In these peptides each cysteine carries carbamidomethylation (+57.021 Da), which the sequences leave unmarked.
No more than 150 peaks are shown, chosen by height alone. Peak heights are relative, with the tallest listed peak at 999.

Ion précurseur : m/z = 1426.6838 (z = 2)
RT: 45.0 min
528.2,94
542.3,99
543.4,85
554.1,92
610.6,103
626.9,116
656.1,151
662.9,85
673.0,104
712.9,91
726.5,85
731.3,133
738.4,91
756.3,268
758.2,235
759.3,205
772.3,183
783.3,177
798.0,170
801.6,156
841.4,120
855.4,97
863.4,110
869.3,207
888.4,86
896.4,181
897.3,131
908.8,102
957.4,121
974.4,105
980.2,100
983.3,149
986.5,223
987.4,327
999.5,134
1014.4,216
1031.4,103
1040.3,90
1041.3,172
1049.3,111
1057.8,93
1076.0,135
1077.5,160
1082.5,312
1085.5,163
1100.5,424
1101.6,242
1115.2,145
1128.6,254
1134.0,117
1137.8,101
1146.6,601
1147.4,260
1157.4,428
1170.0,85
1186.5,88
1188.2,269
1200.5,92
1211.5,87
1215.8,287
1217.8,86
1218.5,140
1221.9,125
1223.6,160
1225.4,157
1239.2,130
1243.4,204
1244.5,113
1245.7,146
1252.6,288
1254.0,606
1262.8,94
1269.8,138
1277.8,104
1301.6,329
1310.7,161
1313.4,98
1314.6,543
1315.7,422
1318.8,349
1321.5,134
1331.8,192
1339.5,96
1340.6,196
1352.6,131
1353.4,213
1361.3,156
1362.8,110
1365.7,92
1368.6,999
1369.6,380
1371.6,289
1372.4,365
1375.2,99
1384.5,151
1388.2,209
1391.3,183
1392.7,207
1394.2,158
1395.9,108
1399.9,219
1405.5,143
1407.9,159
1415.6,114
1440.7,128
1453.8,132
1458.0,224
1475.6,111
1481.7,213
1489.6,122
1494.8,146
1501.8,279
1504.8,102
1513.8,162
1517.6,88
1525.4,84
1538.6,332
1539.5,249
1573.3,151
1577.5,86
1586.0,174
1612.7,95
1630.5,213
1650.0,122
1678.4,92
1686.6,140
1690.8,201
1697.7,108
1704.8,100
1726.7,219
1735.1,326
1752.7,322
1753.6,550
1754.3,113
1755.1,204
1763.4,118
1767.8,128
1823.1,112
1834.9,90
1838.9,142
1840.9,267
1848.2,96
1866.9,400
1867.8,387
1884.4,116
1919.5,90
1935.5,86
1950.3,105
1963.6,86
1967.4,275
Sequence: KKPSEGEEEAASAGGPQVNPMPVTDEVV (very likely, 90%)
Modified residues: none; Error: -0.5 ppm; Taxon: Mus musculus; Order not fixed by the main ion series: K1-E7, A11-A13, G15-V18, P20-M21, P22-D25
Ion assignments:
a5	542.3
b7	756.3
y7	758.2
y9	986.5
b9	1014.4
y10-H2O	1082.5
b10	1085.5
y10	1100.5
y10 13C	1101.6
b12-H2O	1225.4
b25²⁺	1254.0
b13	1314.6
b13 13C	1315.7
b26²⁺	1318.8
b27²⁺	1368.6
b14	1371.6
y14	1481.7
y15	1538.6
y15 13C	1539.5
b18	1752.7
y18	1767.8
y19	1838.9
b19	1866.9
b19 13C	1867.8

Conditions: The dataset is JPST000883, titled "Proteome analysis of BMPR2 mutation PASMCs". This one is from Mus musculus. Experimental condition: material: pulmonary artery smooth muscle cells; genotype: BMPR2 mutant, PERK conditional knockout; treatment: hypoxia. The proteins had been digested by trypsin. Source instrument: Orbitrap Fusion ETD. Fragment tolerance: 0.5 m/z.